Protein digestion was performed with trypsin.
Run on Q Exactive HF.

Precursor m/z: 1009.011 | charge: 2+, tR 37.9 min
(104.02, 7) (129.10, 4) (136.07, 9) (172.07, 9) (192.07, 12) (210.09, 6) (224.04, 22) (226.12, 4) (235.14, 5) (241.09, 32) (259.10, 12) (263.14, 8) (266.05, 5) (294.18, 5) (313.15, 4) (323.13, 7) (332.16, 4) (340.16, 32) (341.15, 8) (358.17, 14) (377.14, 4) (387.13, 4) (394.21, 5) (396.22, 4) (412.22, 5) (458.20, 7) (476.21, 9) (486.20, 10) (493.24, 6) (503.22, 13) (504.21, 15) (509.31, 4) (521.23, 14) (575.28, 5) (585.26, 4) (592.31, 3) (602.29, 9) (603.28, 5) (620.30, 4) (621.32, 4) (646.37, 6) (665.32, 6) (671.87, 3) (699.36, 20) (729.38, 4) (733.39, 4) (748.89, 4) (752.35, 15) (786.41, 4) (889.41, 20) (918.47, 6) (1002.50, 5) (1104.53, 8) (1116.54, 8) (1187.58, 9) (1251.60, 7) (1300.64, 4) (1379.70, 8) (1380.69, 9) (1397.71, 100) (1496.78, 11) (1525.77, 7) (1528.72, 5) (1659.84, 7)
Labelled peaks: 294.18 is y2 +FK, 665.32 is y6, 752.35 is y7 +S, 889.41 is y8 +H, 1002.50 is y9 +I, 1116.54 is y10 +N, 1187.58 is y11 +A, 1397.71 is y13 +PL, 699.36 is y13++, 1496.78 is y14 +V, 748.89 is y14++, 1659.84 is y15 +Y, 172.07 is b2 +NG, 259.10 is b3 +S, 358.17 is b4 +V, 521.23 is b5 +Y, 620.30 is b6 +V, 129.10 is y1-H2O, 493.24 is y9-NH3++, 1379.70 is y13-H2O, 1380.69 is y13-NH3, 241.09 is b3-H2O, 340.16 is b4-H2O, 341.15 is b4-NH3, 503.22 is b5-H2O, 504.21 is b5-NH3, 602.29 is b6-H2O, 592.31 is a6, 235.14 is internal VY-CO, 263.14 is internal VY, 396.22 is internal PLAN, 509.31 is internal PLANI, 646.37 is internal PLANIH, 136.07 is Y immonium
Candidate peptides:
1. NGSVYVPLANIHSGQGEFK (confident)
Modified residues: none | Monoisotopic mass: 2016.0065 Da | Intensity explained: 70% | Order not shown by the fragments: N1-G2, P7-L8, G14-E17, F18-K19